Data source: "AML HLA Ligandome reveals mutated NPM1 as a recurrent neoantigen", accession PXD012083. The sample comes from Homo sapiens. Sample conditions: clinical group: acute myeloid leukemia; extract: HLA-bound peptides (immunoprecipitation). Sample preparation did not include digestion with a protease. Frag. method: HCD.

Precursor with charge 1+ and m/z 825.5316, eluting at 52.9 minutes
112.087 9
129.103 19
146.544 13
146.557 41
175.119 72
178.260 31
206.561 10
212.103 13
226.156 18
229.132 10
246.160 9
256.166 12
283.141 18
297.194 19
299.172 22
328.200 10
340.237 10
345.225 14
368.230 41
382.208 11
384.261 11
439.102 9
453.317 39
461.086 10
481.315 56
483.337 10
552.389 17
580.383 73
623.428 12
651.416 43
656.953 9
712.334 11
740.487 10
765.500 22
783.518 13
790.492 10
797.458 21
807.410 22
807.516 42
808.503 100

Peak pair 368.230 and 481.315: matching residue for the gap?
That is a gap of 113.085, so it matches leucine or isoleucine (L/I) (residue mass 113.084).

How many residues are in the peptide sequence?
A total of 8 residues.

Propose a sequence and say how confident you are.
* PKAAIVAR 99%

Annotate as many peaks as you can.
112.087,imm(R-NH3)
175.119,y1
226.156,b2
246.160,y2
256.166,AAI internal
297.194,b3
340.237,a4
345.225,y3
368.230,b4
384.261,KAAI internal
453.317,a5
481.315,b5
552.389,a6
580.383,b6
623.428,a7
651.416,b7
807.516,p-H2O
808.503,p-NH3

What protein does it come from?
Thioredoxin-interacting protein (TXNIP, Q9H3M7), residues 211 to 218.

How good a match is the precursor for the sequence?
The mass error is +1.3 ppm, as the calculated m/z is 825.5305.

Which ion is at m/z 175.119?
The ion y1 gives the peak at m/z 175.119; it corresponds to the last residue (R), charge 1+.

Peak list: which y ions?
y1, y2 and y3.